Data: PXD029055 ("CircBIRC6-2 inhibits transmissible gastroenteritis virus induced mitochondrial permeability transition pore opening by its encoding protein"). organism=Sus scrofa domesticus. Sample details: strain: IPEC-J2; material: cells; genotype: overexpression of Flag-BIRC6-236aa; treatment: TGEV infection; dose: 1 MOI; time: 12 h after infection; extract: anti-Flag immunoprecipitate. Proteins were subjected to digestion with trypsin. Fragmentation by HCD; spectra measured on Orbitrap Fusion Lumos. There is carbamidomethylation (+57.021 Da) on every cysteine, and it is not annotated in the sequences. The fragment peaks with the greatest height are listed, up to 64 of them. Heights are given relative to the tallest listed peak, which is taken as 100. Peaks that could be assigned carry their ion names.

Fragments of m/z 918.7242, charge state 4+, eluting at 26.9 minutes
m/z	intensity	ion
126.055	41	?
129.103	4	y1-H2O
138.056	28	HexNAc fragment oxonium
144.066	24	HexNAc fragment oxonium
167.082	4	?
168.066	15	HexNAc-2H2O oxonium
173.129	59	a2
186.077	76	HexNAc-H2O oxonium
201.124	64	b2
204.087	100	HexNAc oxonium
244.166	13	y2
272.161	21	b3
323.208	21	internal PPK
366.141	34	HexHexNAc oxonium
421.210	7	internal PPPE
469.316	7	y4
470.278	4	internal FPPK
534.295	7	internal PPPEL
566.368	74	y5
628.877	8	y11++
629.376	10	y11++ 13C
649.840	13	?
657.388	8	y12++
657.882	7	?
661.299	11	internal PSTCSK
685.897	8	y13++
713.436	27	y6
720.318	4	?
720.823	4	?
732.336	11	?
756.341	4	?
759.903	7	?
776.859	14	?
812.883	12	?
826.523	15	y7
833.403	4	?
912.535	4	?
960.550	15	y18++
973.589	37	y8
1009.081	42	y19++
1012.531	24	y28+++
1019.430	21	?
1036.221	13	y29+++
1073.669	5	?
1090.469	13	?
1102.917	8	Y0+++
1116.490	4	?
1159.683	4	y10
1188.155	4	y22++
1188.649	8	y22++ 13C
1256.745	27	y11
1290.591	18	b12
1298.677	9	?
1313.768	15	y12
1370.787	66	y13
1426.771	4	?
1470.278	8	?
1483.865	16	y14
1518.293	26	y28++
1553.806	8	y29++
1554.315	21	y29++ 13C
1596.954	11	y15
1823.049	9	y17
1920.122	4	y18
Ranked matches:
1. TVAPSTCSKPTCPPPELLGGPSVFIFPPKPK with O-linked sugar of composition HexNAc1Hex1 (+365.132 Da); the site is not settled [0.90]
Precursor neutral mass: 3670.868 Da